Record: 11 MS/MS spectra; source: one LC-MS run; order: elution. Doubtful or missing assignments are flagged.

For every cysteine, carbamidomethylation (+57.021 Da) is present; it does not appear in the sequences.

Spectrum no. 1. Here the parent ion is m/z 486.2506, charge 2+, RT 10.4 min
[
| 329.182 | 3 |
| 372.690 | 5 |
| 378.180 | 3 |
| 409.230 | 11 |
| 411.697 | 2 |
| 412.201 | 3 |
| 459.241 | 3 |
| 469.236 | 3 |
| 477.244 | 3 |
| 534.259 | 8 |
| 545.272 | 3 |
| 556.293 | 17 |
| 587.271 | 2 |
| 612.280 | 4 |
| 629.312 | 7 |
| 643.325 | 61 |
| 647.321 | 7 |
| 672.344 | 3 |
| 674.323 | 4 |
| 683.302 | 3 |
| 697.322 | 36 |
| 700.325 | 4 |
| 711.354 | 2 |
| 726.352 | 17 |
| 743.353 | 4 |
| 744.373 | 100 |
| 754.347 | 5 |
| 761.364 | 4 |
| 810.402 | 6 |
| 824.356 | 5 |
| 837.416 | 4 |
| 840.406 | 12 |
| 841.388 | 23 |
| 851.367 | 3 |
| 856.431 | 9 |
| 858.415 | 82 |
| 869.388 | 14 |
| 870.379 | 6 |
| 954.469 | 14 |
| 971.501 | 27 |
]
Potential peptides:
- LNTSFHRP [99%]
Peak labels:
409.230  y3
556.293  y4
643.325  y5
744.373  y6
372.690  y6^2+
858.415  y7
329.182  b3
856.431  b7
726.352  y6-H2O
840.406  y7-H2O
841.388  y7-NH3
545.272  b5-H2O
683.302  b6-NH3
477.244  p-H2O^2+
971.501  p

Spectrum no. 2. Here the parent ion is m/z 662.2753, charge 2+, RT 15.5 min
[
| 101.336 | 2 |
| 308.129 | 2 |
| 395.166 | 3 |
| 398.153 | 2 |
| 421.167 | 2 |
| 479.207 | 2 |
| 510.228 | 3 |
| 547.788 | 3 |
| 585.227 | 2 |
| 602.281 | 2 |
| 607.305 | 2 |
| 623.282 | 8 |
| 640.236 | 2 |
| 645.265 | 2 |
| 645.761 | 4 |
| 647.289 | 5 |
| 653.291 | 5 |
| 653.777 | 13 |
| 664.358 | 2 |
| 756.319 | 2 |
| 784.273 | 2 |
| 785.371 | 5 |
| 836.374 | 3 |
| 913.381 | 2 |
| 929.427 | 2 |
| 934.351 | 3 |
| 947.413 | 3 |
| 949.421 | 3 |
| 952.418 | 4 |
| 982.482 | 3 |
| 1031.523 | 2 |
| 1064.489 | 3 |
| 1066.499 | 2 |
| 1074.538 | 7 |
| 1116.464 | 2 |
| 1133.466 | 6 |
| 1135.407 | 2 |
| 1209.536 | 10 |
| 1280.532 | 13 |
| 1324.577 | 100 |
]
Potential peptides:
- [Carbamyl]-FDAYHEQENK [25%]
Peak labels:
647.289  y5
947.413  y7
1133.466  y9
934.351  b7
929.427  y7-H2O
1116.464  y9-NH3
653.291  p-H2O^2+
653.777  p-NH3^2+

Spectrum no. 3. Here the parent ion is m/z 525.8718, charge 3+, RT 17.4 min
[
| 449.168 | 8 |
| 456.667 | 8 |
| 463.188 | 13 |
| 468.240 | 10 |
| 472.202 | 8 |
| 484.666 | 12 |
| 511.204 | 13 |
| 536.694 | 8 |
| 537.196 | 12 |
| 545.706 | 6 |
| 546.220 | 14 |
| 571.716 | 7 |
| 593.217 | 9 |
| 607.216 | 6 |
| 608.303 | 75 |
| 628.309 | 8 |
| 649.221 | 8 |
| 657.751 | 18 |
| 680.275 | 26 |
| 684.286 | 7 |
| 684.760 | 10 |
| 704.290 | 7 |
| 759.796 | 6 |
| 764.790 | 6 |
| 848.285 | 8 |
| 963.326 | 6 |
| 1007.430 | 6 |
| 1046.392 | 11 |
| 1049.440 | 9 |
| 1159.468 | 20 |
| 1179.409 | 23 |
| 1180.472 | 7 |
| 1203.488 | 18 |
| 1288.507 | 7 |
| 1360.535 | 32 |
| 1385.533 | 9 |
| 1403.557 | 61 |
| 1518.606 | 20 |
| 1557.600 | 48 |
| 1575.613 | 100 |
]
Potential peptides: none found

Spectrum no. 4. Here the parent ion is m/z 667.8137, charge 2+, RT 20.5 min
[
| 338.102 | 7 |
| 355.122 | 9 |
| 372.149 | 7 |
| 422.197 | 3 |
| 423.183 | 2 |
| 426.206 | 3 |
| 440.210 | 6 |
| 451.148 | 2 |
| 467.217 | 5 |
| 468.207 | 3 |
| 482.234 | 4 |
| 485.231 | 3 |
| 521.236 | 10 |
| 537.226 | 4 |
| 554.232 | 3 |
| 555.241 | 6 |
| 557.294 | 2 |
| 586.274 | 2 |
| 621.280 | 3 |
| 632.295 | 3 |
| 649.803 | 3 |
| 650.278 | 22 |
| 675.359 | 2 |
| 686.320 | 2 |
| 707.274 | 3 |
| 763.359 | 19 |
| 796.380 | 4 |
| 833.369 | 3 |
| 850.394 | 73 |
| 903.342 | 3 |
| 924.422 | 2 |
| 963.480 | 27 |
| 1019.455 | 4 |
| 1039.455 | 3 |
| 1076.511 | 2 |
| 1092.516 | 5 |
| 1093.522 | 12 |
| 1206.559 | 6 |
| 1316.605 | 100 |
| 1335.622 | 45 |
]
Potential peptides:
- QNEISLEQDMK [99%]
Peak labels:
521.236  y4
650.278  y5
763.359  y6
850.394  y7
963.480  y8
1092.516  y9
1206.559  y10
372.149  b3
485.231  b4
833.369  y7-NH3
355.122  b3-NH3
467.217  b4-H2O
468.207  b4-NH3
555.241  b5-NH3
796.380  b7-H2O
1039.455  b9-H2O

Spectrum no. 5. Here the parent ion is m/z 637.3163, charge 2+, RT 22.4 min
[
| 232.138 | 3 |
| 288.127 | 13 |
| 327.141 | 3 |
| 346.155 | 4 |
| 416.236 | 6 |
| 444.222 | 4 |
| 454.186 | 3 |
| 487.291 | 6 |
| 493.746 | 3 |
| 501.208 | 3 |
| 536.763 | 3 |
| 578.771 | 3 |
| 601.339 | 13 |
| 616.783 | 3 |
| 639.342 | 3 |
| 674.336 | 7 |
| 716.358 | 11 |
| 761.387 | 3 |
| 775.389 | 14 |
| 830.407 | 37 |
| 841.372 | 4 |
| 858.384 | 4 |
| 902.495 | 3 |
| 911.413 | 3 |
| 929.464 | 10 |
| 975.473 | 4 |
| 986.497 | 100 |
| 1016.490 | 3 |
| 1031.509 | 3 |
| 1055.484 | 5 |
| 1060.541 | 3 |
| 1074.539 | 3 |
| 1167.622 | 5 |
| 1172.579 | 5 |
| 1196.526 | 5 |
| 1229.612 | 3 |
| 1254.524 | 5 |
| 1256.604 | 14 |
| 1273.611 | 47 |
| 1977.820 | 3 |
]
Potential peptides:
- TWGVNDNAALGR [99%]
Peak labels:
232.138  y2
487.291  y5
601.339  y6
716.358  y7
830.407  y8
929.464  y9
986.497  y10
493.746  y10^2+
1172.579  y11
288.127  b2
444.222  b4
858.384  b8
327.141  b3-H2O
911.413  b9-H2O

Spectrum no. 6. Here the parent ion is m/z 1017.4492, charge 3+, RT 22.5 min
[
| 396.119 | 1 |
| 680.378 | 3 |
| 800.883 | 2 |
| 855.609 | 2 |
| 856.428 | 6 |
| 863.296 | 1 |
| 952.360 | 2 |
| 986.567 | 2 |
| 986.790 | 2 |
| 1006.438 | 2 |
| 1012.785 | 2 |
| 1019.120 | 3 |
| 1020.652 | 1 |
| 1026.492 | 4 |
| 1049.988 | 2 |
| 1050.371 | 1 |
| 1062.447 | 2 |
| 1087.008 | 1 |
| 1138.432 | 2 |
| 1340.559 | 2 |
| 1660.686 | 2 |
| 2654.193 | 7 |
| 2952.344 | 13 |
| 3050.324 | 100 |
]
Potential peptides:
- S[Phospho]VEPTESAADADAKPTSDGDVAPTDAPVEK [50%]
- SVEPTES[Phospho]AADADAKPTSDGDVAPTDAPVEK [5%]
The site of the modification is ambiguous.
Peak labels (best match):
856.428  y8
1049.988  y21^2+
396.119  b3
952.360  b9
1138.432  b11
1062.447  b21^2+
3050.324  p

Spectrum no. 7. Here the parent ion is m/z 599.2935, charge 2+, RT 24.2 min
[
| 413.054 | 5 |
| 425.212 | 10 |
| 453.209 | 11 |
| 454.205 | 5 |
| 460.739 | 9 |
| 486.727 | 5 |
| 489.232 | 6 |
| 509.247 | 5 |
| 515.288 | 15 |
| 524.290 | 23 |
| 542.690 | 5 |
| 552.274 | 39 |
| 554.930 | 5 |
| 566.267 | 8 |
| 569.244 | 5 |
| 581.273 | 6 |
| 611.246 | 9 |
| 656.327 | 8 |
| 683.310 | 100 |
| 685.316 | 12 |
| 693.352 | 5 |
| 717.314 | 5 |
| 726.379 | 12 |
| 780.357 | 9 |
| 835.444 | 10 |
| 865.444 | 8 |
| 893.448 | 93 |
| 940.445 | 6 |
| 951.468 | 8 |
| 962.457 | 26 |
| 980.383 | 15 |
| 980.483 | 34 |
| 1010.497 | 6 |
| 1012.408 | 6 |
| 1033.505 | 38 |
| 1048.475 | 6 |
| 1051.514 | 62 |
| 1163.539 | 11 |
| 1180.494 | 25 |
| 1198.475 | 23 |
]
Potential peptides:
- TDVHVMPISAQ [99%]
Peak labels:
515.288  y5
453.209  b4
552.274  b5
683.310  b6
780.357  b7
893.448  b8
980.483  b9
1051.514  b10
962.457  b9-H2O
1033.505  b10-H2O
425.212  a4

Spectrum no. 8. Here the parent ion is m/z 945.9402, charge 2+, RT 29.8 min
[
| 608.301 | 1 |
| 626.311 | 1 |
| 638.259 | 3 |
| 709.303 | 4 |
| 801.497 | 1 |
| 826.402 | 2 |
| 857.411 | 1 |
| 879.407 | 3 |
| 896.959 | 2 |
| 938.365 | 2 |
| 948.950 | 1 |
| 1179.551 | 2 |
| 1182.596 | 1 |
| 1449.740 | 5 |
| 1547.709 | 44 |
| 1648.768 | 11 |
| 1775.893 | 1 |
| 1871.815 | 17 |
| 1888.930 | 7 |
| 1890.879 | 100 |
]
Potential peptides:
- EITPGQSGLEGLAGT[Phospho]PQR [85%]
Peak labels:
638.259  y5
709.303  y6
879.407  y8
1547.709  y15
1648.768  y16
626.311  b6
1182.596  b12
1449.740  y15-H3PO4
608.301  b6-H2O
896.959  p-H3PO4^2+
1890.879  p

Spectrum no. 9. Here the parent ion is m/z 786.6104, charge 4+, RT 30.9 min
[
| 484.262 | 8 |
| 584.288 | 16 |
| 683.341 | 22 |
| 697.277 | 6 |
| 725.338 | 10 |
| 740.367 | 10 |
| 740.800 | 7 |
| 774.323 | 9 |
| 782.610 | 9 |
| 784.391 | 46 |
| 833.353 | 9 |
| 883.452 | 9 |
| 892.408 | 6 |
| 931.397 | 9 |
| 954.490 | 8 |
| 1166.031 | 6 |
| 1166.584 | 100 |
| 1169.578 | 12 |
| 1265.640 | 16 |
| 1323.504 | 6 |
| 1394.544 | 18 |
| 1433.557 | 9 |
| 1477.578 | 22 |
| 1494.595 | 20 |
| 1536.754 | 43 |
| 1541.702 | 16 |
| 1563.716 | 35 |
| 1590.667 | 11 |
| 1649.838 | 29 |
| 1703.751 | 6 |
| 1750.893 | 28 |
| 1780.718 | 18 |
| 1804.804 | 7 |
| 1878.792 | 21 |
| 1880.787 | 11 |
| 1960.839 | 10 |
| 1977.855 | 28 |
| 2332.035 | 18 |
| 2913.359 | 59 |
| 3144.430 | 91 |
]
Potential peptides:
- ETPAATTAAPTEQATIGDVVPDAVTVGQDHK, carrying an iron(III) ion in place of three protons (+52.911 Da) at an undetermined site [40%]
Peak labels:
584.288  y5
683.341  y6
784.391  y7
883.452  y8
954.490  y9
1166.584  y11
1265.640  y12
740.367  y14^2+
1536.754  y15
1649.838  y16
1750.893  y17
2913.359  y29
1494.595  b15
1878.792  b19
1977.855  b20
725.338  b8-H2O
1477.578  b15-NH3
1590.667  b16-NH3
1960.839  b20-NH3

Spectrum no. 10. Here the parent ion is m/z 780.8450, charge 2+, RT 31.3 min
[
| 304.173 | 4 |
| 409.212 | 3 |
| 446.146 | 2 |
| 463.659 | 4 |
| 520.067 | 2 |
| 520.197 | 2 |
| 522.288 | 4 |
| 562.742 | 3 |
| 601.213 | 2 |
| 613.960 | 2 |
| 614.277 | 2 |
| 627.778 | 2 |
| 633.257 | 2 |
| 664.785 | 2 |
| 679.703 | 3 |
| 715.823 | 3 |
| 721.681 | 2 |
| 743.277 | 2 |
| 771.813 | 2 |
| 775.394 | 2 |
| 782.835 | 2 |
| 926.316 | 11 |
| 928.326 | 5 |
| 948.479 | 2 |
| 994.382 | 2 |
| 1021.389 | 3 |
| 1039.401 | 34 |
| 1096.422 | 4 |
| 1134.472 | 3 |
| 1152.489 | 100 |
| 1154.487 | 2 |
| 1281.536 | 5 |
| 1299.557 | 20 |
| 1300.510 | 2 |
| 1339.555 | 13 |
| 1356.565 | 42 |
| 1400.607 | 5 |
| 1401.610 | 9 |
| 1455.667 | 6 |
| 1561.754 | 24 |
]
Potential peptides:
- HSQNGDGDDLIFGVS [90%]
Peak labels:
409.212  y4
522.288  y5
926.316  b9
463.659  b9^2+
1039.401  b10
520.197  b10^2+
1152.489  b11
1299.557  b12
1356.565  b13
1455.667  b14
1021.389  b10-H2O
1134.472  b11-H2O
1281.536  b12-H2O
1339.555  b13-NH3

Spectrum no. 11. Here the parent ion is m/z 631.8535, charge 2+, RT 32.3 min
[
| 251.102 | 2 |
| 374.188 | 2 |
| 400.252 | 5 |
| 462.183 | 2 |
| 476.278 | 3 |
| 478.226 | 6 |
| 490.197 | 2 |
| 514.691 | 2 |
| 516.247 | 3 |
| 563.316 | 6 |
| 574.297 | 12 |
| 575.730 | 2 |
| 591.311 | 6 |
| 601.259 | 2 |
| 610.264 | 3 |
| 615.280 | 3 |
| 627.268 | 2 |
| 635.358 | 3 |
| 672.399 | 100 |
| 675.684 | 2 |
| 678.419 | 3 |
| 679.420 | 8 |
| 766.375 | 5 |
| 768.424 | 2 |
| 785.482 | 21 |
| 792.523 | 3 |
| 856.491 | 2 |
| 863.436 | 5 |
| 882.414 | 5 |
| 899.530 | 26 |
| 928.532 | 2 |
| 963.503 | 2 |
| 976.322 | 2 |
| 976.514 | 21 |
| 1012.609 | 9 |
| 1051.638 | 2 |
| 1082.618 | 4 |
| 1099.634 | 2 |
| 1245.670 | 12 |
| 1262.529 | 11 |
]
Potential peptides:
- YSLNLPVSTLR [99%]
Peak labels:
476.278  y4
672.399  y6
785.482  y7
899.530  y8
1012.609  y9
1099.634  y10
251.102  b2
478.226  b4
591.311  b5
1082.618  y10-NH3
563.316  a5

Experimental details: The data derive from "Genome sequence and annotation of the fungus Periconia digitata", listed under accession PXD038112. Taxon: Periconia digitata. Sample details: strain: Y3 (CNCM I-4278); material: mycelium. The proteins had been digested by trypsin. Acquired on timsTOF Pro.